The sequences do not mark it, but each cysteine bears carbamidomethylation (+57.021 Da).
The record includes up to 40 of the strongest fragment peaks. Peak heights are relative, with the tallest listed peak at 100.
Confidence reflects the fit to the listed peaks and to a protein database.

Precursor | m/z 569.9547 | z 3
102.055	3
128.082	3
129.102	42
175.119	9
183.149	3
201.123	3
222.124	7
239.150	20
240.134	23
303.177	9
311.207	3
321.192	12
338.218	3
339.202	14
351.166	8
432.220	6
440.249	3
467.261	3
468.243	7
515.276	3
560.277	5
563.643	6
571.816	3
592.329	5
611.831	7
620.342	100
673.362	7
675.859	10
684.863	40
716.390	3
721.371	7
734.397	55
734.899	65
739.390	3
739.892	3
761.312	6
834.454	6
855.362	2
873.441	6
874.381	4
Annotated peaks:
129.102	y1-H2O
721.371	y6
834.454	y7
761.312	b7
592.329	y5
102.055	immonium E
Assignment: MKGEAEDILETEKSK
Confidence: 90%
Chemical formula: C71H122N18O28S | Precursor error: +1.5 ppm | Intensity explained: 13% | Backbone bonds with an ion: 4 of 14 | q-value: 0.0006 | From protein: Plasminogen receptor (KT) (PLGRKT, Q9HBL7) | Taxon: Homo sapiens | Observed mass: 1706.842 Da

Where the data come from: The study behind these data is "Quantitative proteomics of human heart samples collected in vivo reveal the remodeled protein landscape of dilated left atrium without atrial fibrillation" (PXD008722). This sample is of Homo sapiens origin. Recorded for this sample: material: right atrium biopsy; clinical group: mitral valve regurgitation; fraction: 11. Proteins were subjected to digestion with trypsin. Instrument used: Q Exactive. Fragmentation used: HCD.